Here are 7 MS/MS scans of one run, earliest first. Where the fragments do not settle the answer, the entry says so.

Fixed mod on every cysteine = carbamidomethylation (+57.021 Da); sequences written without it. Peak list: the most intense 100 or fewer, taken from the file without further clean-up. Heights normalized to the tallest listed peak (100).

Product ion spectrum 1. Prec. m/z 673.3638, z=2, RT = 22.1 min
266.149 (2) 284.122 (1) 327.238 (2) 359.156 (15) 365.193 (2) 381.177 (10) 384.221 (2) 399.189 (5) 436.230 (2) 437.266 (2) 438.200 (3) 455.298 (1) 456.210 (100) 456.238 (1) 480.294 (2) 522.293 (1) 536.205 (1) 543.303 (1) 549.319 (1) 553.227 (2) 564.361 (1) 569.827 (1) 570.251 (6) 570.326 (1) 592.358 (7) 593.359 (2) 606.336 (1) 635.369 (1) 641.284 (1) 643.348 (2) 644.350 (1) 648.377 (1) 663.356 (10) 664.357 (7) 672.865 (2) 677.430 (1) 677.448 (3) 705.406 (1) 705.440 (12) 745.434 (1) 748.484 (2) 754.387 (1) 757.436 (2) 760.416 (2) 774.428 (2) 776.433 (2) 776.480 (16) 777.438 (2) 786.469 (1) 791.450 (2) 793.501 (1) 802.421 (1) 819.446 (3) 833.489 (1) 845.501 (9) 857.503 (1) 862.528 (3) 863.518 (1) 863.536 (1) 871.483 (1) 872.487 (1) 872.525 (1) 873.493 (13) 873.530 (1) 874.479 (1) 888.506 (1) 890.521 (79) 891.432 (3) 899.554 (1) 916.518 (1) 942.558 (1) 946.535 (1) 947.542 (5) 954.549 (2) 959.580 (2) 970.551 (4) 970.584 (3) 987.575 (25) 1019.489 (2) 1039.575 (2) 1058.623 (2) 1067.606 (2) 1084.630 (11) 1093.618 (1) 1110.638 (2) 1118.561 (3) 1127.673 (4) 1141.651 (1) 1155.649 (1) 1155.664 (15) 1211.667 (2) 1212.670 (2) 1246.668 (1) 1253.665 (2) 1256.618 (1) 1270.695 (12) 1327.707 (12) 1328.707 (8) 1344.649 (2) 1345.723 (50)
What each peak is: 359.156 y4; 456.210 y5 +P; 570.251 y6 +N; 641.284 y7 +A; 891.432 y9 +HI; 1019.489 y10 +Q; 1118.561 y11 +V; 327.238 b3 +VKV; 455.298 b4 +Q; 592.358 b5 +H; 705.440 b6 +I; 776.480 b7 +A; 890.521 b8 +N; 987.575 b9 +P; 1084.630 b10 +P; 1155.664 b11 +A; 1270.695 b12 +D; 438.200 y5-H2O; 553.227 y6-NH3; 873.493 b8-NH3; 970.551 b9-NH3; 1067.606 b10-NH3; 569.827 b11-NH3^2+; 1253.665 b12-NH3; 564.361 a5; 677.448 a6; 748.484 a7; 862.528 a8; 959.580 a9; 1127.673 a11; 1345.723 p; 266.149 PPA internal; 284.122 PAD internal; 365.193 VQH internal; 381.177 PPAD internal; 436.230 HIAN internal; 570.326 b11-NH3^2+ isotope; 593.359 b5 isotope; 863.536 a8 isotope
Possible peptides: {"VKVQHIANPPADG": "firm, 99%"}
Chemical formula: C59H96N18O18 | Neutral mass: 1344.713 Da | Specificity: one end was not made by the enzyme | Stretches of unproven order: V1-K2

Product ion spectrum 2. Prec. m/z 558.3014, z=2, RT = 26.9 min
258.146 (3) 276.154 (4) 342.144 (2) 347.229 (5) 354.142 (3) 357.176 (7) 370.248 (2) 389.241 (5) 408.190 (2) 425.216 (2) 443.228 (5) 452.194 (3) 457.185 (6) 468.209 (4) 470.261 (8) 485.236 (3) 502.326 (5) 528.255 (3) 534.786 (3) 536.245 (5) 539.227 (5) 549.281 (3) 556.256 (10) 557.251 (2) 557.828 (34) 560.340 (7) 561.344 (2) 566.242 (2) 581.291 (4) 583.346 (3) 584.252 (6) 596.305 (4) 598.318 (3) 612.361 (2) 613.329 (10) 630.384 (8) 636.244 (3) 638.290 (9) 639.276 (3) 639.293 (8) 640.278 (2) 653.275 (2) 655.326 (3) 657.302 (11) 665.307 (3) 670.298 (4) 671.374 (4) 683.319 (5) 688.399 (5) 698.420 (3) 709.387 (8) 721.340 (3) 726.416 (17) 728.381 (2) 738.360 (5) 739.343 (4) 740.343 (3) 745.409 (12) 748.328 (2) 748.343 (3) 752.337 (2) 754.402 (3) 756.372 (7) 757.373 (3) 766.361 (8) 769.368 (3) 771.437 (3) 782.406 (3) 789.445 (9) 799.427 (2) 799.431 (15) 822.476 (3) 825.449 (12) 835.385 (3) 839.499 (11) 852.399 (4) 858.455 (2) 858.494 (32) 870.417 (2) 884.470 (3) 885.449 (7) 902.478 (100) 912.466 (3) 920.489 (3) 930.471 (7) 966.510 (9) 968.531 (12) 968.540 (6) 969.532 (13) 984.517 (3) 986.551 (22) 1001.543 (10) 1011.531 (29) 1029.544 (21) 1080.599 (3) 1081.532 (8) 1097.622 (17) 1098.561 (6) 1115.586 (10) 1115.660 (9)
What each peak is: -
Possible peptides: none found
Neutral mass: 1114.588 Da

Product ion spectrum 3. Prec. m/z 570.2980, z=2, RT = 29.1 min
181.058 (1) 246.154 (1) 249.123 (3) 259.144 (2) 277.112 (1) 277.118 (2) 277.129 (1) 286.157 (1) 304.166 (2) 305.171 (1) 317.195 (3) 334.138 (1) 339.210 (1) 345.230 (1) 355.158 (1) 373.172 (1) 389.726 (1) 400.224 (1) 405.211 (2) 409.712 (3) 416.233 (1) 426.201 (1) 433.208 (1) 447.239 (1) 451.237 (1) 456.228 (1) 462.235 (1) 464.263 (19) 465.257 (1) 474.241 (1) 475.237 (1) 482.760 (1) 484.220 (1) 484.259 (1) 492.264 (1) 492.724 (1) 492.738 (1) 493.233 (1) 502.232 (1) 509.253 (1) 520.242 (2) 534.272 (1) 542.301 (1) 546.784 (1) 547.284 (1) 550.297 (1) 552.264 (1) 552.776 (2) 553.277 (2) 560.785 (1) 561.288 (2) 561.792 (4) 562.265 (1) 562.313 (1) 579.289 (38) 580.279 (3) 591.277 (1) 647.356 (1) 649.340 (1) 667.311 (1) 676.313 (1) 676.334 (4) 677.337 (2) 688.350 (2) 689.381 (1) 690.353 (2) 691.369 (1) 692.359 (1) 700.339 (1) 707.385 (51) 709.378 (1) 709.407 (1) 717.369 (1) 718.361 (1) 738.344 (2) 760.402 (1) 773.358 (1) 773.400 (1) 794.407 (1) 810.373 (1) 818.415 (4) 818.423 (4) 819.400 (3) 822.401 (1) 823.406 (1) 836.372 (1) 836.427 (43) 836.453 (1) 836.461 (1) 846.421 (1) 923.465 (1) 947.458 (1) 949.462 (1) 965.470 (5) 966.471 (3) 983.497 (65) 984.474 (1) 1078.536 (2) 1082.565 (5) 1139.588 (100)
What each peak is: 246.154 y2 +AR; 317.195 y3 +A; 464.263 y4 +F; 579.289 y5 +D; 707.385 y6 +K; 836.427 y7 +E; 983.497 y8 +F; 1082.565 y9 +V; 304.166 b3 +GVF; 433.208 b4 +E; 676.334 b6 +KD; 965.470 b9 +FAA; 447.239 y4-NH3; 562.265 y5-NH3; 689.381 y6-H2O; 690.353 y6-NH3; 818.415 y7-H2O; 819.400 y7-NH3; 409.712 y7-H2O^2+; 286.157 b3-H2O; 947.458 b9-H2O; 474.241 b9-H2O^2+; 405.211 a4; 561.288 p-H2O^2+; 1139.588 p; 249.123 FE-CO internal; 277.118 FE internal; 334.138 DFA internal; 373.172 EKD internal; 462.235 KDFA internal; 520.242 FEKD internal; 677.337 b6 isotope; 966.471 b9 isotope
Possible peptides: {"GVFEKDFAAR": "firm, 99%"}
Chemical formula: C52H78N14O15 | Neutral mass: 1138.581 Da | Specificity: one end was not made by the enzyme | Stretches of unproven order: none

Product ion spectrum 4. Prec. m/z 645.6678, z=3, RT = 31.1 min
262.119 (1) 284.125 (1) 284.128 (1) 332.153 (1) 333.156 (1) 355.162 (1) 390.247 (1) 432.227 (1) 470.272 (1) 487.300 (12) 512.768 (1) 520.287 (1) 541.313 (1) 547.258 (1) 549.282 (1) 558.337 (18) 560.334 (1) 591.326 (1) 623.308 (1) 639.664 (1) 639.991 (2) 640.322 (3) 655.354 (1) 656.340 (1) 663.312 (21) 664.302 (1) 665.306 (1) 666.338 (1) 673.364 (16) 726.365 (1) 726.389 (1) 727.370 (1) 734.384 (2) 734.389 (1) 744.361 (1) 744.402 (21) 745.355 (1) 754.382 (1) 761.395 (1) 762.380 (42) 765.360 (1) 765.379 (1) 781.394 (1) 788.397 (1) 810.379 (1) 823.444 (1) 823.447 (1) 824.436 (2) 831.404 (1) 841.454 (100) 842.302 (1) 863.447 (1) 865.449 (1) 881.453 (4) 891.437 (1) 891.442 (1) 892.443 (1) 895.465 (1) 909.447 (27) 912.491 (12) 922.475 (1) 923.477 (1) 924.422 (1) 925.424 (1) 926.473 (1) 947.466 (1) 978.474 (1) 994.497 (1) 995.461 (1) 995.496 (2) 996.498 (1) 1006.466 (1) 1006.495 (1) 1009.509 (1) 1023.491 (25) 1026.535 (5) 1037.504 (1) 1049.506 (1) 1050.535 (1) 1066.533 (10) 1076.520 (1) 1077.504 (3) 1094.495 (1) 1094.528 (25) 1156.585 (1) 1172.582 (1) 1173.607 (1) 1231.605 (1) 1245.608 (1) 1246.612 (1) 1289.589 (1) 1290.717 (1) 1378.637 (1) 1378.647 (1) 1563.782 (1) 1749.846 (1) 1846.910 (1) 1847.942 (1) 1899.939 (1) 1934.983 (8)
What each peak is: 390.247 y3 +SKR; 487.300 y4 +P; 558.337 y5 +A; 673.364 y6 +D; 744.402 y7 +A; 841.454 y8 +P; 912.491 y9 +A; 1026.535 y10 +N; 1173.607 y11 +F; 663.312 b5; 762.380 b6 +V; 909.447 b7 +F; 1023.491 b8 +N; 1094.528 b9 +A; 470.272 y4-NH3; 541.313 y5-NH3; 655.354 y6-H2O; 656.340 y6-NH3; 726.389 y7-H2O; 823.444 y8-H2O; 895.465 y9-NH3; 1009.509 y10-NH3; 1156.585 y11-NH3; 831.404 y15-H2O^2+; 745.355 b6-NH3; 891.437 b7-H2O; 1006.466 b8-NH3; 1076.520 b9-H2O; 1077.504 b9-NH3; 734.384 a6; 881.453 a7; 995.496 a8; 1066.533 a9; 639.664 p-H2O^3+; 639.991 p-NH3^3+; 1934.983 p; 262.119 FN internal; 284.125 PAD internal; 333.156 FNA internal; 355.162 APAD internal; 432.227 VFNA internal; 640.322 p-NH3^3+ isotope; 996.498 a8 isotope
Possible peptides: {"VRYEN[Deamidated]VFNAPADAPSKR": "good, 90%"}
Chemical formula: C85H131N25O27 | Neutral mass: 1933.982 Da | Stretches of unproven order: V1-N5, S15-R17

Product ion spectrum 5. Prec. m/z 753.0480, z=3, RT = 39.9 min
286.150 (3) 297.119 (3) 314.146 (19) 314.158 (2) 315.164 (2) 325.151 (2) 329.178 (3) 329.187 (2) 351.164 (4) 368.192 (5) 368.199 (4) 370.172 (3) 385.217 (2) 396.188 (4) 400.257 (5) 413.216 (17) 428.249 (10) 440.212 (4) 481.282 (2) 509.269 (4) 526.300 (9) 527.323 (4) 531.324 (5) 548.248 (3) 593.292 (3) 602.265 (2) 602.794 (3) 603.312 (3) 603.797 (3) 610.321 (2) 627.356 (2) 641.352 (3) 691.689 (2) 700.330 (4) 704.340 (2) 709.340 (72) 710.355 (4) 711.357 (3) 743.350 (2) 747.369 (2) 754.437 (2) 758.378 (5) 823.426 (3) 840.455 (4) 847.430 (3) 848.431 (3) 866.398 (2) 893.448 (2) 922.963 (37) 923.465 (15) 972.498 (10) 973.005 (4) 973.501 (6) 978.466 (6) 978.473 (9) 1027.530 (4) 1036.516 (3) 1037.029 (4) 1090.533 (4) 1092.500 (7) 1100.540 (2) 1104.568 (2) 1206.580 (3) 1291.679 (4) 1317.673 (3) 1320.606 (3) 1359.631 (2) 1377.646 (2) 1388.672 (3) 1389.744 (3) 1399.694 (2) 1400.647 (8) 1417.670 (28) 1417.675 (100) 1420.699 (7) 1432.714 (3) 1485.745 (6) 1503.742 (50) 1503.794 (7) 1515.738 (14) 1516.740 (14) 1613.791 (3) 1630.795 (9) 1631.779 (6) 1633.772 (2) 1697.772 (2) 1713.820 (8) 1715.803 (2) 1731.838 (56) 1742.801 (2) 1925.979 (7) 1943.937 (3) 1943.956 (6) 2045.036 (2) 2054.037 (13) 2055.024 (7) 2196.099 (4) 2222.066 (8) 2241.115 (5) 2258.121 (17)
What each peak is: 531.324 y4; 847.430 y7 +NSD; 978.466 y8 +M; 1206.580 y10 +ID; 1320.606 y11 +N; 1417.675 y12 +P; 709.340 y12^2+; 1630.795 y14 +NV; 1731.838 y15 +T; 922.963 y16^2+ +I; 972.498 y17^2+ +V; 1036.516 y18^2+ +Q; 314.146 b3 +ANQ; 413.216 b4 +V; 526.300 b5 +I; 627.356 b6 +T; 840.455 b8 +NV; 315.164 y5-NH3^2+; 1400.647 y12-NH3; 700.330 y12-H2O^2+; 1713.820 y15-H2O; 1925.979 y17-H2O; 2054.037 y18-H2O; 1027.530 y18-H2O^2+; 297.119 b3-NH3; 396.188 b4-NH3; 509.269 b5-NH3; 610.321 b6-NH3; 823.426 b8-NH3; 286.150 a3; 385.217 a4; 747.369 p-NH3^3+; 428.249 VITN internal; 440.212 PNID internal; 848.431 y7 isotope; 923.465 y16^2+ isotope; 973.005 y17^2+ isotope; 973.501 y17^2+ 2nd isotope; 2055.024 y18-H2O isotope
Possible peptides: {"ANQVITNVPNIDMNSDLKN[Deamidated]R": "good, 90%"}
Chemical formula: C93H157N29O34S | Neutral mass: 2256.122 Da | Stretches of unproven order: A1-N2, N7-V8, I11-D12, N14-D16, L17-R20

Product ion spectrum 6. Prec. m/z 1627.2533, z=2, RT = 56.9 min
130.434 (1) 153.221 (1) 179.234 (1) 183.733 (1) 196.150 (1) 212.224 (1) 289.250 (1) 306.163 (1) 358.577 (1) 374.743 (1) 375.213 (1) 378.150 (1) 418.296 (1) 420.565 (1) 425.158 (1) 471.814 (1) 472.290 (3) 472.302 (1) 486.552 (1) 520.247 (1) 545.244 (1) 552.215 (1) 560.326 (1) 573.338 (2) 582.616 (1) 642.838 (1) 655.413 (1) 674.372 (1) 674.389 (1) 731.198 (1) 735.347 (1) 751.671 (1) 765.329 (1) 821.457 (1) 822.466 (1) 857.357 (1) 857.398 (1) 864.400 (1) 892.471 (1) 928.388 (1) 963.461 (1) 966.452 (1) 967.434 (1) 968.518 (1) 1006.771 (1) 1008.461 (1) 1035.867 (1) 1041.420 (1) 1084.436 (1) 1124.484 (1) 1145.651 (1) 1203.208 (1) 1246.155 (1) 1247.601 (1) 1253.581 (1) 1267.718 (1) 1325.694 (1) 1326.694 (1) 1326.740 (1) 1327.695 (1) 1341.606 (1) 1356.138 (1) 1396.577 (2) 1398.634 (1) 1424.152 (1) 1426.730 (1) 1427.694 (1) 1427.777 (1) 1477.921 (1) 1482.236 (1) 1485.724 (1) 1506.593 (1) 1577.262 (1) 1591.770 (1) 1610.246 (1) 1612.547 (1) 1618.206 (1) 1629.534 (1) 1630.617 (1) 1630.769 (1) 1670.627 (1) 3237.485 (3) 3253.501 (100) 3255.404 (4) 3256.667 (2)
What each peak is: 472.290 y4; 573.338 y5 +T; 674.389 y6 +T; 821.457 y7 +F; 968.518 y8 +F; 1325.694 y11 +PPY; 1426.730 y12 +T; 552.215 b4; 864.400 b7 +VVN; 963.461 b8 +V; 1396.577 b12; 3253.501 p; 1326.694 y11 isotope; 1327.695 y11 2nd isotope
Possible peptides: {"YEMQVVNVCN[Deamidated]GTPGNYTPPYFFTTPTVR": "tentative, 45%", "YEMQVVN[Deamidated]VCNGTPGNYTPPYFFTTPTVR": "speculative, 10%"}
Neutral mass: 3252.492 Da

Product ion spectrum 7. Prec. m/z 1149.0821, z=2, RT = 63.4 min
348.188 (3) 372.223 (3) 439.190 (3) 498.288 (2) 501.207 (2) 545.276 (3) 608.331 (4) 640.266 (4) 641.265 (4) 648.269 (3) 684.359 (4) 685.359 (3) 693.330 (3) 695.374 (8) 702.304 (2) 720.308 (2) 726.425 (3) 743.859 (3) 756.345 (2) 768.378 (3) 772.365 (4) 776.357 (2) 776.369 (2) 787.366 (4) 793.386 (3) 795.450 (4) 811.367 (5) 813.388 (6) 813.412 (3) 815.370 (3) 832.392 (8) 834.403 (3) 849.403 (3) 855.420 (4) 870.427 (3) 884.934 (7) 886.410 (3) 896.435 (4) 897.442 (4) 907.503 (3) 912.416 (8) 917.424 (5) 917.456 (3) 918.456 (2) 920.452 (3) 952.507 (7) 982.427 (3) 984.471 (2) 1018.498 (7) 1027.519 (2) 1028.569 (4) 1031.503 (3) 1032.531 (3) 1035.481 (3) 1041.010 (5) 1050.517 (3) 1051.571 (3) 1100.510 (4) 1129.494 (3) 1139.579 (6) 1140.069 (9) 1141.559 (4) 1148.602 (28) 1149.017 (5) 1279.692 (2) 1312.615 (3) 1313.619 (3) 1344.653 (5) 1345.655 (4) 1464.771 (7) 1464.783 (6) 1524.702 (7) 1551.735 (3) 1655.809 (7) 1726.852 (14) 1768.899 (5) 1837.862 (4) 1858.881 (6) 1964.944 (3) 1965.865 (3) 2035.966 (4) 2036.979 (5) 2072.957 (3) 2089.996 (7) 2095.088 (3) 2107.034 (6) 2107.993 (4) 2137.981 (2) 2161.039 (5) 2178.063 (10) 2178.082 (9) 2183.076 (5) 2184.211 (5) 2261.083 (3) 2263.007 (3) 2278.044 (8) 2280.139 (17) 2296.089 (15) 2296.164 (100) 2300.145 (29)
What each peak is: 348.188 y3 +NSK; 608.331 y5 +LF; 695.374 y6 +S; 952.507 y9 +GTV; 1051.571 y10 +V; 1279.692 y12 +DI; 1464.771 y14 +AN; 2095.088 y20; 501.207 b5; 648.269 b6 +F; 832.392 b8 +AI; 1344.653 b13; 815.370 b8-NH3; 886.410 b9-NH3; 1139.579 p-H2O^2+; 2296.164 p; 1345.655 b13 isotope
Possible peptides: {"NSGNQFAIANDIVGTVSLFNSK isolated at M+1": "good, 90%"}
Chemical formula: C100H158N28O34 | Neutral mass: 2296.150 Da (M+1 peak) | Stretches of unproven order: N1-S2, G3-Q5, A7-I8, A9-N10, D11-I12, G14-V16, L18-F19, N20-K22

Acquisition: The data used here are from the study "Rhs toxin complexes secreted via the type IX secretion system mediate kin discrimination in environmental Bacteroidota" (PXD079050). Sample source (organism): Chryseobacterium nematophagum. Conditions of this sample: material: culture supernatant (secreted proteins); genotype: wild type; time: overnight culture; extract: TCA precipitation. The proteins underwent trypsin digestion. MS used: timsTOF HT.